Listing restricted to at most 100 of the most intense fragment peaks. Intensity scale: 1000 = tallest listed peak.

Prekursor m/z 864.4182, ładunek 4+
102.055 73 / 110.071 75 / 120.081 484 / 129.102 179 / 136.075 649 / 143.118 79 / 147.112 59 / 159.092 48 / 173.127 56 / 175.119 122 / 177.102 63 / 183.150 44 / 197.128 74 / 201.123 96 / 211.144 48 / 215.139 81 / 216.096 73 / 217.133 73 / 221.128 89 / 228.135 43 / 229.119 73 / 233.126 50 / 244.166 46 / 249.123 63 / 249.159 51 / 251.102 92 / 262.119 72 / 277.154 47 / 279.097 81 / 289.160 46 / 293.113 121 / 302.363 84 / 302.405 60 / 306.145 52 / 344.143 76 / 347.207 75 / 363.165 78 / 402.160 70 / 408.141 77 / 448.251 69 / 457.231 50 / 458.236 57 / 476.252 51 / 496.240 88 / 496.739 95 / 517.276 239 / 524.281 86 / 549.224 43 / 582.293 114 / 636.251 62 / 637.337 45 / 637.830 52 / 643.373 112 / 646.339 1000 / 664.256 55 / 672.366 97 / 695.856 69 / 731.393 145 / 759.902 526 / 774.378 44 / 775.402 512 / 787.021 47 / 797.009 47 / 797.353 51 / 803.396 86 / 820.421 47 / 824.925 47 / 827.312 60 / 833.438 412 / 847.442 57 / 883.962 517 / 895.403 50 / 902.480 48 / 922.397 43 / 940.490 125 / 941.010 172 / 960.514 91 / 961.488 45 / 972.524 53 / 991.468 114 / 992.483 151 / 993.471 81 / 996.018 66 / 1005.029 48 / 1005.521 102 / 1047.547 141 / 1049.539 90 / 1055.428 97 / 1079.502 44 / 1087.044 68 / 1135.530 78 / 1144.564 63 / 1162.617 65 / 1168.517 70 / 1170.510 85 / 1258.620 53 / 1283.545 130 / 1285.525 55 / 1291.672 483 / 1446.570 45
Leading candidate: TNGEFDYLDLDYEITFGGIPFSGKPSSSNRK, 0.99
Molecular formula: C155H228N38O52 | Monoisotopic mass: 3453.6365 Da | Precursor mass error: +2.1 ppm | Share of listed intensity explained: 69%
Peak labels:
102.06	immonium E
120.08	immonium F
129.10	y1-H2O
136.08	immonium Y
147.11	y1
183.15	IP-CO internal
197.13	IT-H2O internal
201.12	LD-CO internal
211.14	IP internal
215.14	IT internal
216.10	b2
221.13	TF-CO internal
228.14	GGI internal
229.12	LD internal
249.12	TF internal
251.10	DY-CO internal
262.12	FGG internal
279.10	DY internal
293.11	YE internal
306.15	TFG internal
344.14	DLD internal
363.17	TFGG internal
402.16	b4
408.14	DYE internal
457.23	LDLD internal
517.28	PFSGK internal
524.28	y10++
549.22	b5
637.34	y12-H2O++
637.83	y12-NH3++
646.34	y12++
664.26	b6
731.39	y14++
759.90	y15++
775.40	y7
824.93	y16-NH3++
827.31	b7
833.44	y16++
883.96	y17++
922.40	b8-H2O
940.49	y18++
960.51	y9
996.02	y19-H2O++
1005.03	y19++
1005.52	y19++ iso1
1047.55	y10
1055.43	b9
1168.52	b10
1283.55	b11
1291.67	y12
Probably co-isolated: YLEVQYDC(cam)VPYIFVC(cam)PGTLQK/3 at m/z 864.76, with b2 277.15, y6 643.37, y7 803.40, y8 902.48, y9 1049.54, y10 1162.62, b9 1170.51

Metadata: Species in the dataset: Mus musculus and Rattus norvegicus. The enzyme used for digestion was trypsin. Fragmentation used: HCD.